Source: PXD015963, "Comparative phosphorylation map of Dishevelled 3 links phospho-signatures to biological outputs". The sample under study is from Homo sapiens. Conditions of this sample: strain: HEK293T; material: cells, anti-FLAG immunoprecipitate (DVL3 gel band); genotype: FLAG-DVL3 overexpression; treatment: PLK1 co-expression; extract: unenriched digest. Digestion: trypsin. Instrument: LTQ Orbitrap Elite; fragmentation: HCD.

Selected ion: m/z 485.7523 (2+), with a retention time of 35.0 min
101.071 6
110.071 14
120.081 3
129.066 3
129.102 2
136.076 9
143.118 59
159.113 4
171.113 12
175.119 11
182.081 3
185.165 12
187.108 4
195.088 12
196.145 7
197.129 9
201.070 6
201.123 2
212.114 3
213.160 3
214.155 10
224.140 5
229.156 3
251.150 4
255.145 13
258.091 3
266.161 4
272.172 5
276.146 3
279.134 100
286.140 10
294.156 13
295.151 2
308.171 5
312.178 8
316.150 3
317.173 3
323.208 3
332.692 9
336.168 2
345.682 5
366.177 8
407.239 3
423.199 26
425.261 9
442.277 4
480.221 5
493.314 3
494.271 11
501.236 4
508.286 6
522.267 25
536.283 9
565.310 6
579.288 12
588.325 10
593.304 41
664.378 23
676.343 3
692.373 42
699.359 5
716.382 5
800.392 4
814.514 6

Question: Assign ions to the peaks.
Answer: 182.081: y1 +Y, 279.134: y2 +P, 800.392: y7, 171.113: b2 +GI, 286.140: b3 +D, 536.283: b5 +IH, 593.304: b6 +G, 692.373: b7 +V, 143.118: a2, 508.286: a5, 565.310: a6, 664.378: a7, 195.088: internal-HG, 197.129: internal-VP, 251.150: internal-IH, 294.156: internal-HGV, 308.171: internal-IHG, 366.177: internal-DIH, 407.239: internal-IHGV, 423.199: internal-DIHG, 110.071: imm H, 136.076: imm Y

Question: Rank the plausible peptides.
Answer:
1) GIDIHGVPY [95%]

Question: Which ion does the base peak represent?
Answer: At m/z 279.134 the ion is y2, which denotes the last 2 residues (PY), charge 1+.

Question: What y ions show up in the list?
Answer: y1, y2 and y7.

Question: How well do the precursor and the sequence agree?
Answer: The mass error is -2.0 ppm, as the calculated m/z is 485.7533.